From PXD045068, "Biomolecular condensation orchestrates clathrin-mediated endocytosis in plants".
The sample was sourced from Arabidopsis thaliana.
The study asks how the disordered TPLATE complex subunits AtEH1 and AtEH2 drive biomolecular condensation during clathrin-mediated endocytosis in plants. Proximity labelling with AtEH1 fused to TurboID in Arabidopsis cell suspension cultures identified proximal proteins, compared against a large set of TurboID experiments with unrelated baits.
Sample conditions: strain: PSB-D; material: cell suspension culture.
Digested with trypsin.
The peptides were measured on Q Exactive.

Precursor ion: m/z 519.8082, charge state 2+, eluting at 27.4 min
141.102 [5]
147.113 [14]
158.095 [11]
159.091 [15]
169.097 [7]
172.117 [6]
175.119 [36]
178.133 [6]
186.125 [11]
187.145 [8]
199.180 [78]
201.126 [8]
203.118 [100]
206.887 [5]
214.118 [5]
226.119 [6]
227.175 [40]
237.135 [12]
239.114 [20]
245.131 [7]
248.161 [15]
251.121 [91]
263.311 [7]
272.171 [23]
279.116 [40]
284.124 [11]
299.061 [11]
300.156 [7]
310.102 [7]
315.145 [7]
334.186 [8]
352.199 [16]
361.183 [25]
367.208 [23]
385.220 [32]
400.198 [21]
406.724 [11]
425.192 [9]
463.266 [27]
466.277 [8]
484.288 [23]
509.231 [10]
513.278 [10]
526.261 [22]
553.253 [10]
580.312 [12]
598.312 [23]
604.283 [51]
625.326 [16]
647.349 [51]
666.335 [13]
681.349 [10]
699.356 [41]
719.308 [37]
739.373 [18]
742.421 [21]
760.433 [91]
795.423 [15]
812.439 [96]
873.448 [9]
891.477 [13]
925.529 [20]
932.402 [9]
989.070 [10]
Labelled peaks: 812.439: y6; 199.180: a2; 699.356: y5; 227.175: b2; 463.266: y7 2+; 598.312: y4; 925.529: y7; 352.199: internal LTH; 159.091: W immonium; 147.113: y1; 406.724: y6 2+; 553.253: internal THWQ; 681.349: y5-H2O; 425.192: internal THW; 334.186: internal LTH-H2O
Matches:
* LLLTHWQK - confident
Elemental formula: C50H79N13O11
Calculated mass: 1037.6022 Da
Precursor mass error: -0.3 ppm
Intensity explained: 29%
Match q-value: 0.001
Neutral mass: 1037.602 Da
Apparently also in the isolation window: FMIYVHTK/2 at m/z 519.78, with 248.161: y2; 279.116: b2; 385.220: y3; 484.288: y4; 647.349: y5; 760.433: y6; 891.477: y7